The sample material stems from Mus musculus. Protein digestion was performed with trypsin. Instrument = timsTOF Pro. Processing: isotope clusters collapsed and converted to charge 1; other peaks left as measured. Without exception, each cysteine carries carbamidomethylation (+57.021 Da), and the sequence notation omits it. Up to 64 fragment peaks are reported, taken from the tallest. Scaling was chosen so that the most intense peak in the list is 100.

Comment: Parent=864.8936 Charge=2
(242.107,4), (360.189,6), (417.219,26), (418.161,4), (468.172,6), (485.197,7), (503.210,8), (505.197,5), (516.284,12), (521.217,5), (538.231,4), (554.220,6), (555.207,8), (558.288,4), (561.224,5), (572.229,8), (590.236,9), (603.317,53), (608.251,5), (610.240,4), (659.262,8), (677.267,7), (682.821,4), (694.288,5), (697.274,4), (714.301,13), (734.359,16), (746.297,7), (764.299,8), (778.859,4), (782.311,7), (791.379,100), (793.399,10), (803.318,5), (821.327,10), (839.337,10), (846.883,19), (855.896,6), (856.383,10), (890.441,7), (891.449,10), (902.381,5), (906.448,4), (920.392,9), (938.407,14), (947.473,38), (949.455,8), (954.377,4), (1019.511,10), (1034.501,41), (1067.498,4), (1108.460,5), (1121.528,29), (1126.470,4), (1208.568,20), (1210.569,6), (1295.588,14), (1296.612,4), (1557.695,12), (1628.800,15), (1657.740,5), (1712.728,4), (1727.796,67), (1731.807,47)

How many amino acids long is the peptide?
The peptide is 19 residues long.

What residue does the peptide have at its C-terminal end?
Arginine, i.e. R.

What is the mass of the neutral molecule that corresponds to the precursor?
The m/z less the proton mass (1.00728), all multiplied by 2, is 1727.773 Da.

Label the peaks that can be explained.
y4: 417.219
y5 +V: 516.284
y6 +S: 603.317
y7 +M: 734.359
y8 +G: 791.379
y9 +V: 890.441
y10 +G: 947.473
y11 +S: 1034.501
y12 +S: 1121.528
y13 +S: 1208.568
y14 +S: 1295.588
y17 2+ +SSS: 778.859
y18 +T: 1657.740
b6: 521.217
b7 +S: 608.251
b9 +SS: 782.311
b10 +G: 839.337
b11 +V: 938.407
b13 +GM: 1126.470
y15-H2O 2+: 682.821
b6-H2O: 503.210
b7-H2O: 590.236
b8-H2O: 677.267
b9-H2O: 764.299
b10-H2O: 821.327
b11-H2O: 920.392
b13-H2O: 1108.460
parent-H2O 2+: 855.896
parent-NH3 2+: 856.383

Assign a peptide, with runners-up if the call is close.
ATSSSSSSSGVGMSVGQGR
Probability: 99%

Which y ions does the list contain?
y4, y5, y6, y7, y8, y9, y10, y11, y12, y13, y14, y17 and y18.